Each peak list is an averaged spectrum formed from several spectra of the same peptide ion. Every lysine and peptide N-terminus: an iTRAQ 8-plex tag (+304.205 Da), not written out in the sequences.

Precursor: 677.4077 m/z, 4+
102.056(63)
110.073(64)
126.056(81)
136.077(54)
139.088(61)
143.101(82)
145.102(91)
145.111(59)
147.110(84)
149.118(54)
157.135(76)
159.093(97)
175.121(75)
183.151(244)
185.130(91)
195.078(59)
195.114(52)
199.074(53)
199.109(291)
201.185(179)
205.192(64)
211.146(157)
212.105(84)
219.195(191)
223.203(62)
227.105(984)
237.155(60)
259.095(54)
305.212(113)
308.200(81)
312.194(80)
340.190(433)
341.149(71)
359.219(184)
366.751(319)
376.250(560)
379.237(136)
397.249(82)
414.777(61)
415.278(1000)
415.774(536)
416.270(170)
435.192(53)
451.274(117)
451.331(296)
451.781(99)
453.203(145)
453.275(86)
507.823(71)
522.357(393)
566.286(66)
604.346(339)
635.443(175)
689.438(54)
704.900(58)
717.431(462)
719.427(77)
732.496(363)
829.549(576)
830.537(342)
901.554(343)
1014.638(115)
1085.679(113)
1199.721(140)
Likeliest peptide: APMILALANPEPEILPPLAK
Match probability: 99%
Modified residues: only the fixed ones
Theoretical neutral mass: 2705.6015 Da
Explained intensity: 74%
Bond coverage: 11 of 19
Protein match: NADP-dependent malic enzyme (maeB, P76558)
Ions assigned:
102.056 → imm. E
157.135 → int LA-28
183.151 → int LP-28
185.130 → int LA
195.114 → int PP
199.109 → int PE-28
211.146 → int LP
212.105 → int NP
227.105 → int PE
305.212 → tag ion
308.200 → int LPP
340.190 → int PEI
341.149 → int NPE
366.751 → y4(2+)
376.250 → b1
379.237 → int PPLA
415.278 → y5(2+)
415.774 → y5(2+) M+1
416.270 → y5(2+) M+2
453.203 → int PEPE
453.275 → int PEIL
522.357 → y2
566.286 → int PEPEI
604.346 → b3
635.443 → y3
689.438 → a4
717.431 → b4
732.496 → y4
829.549 → y5
901.554 → b6
1014.638 → b7
1085.679 → b8
1199.721 → b9

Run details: Taxon: Escherichia coli. The spectra were recorded with HCD fragmentation.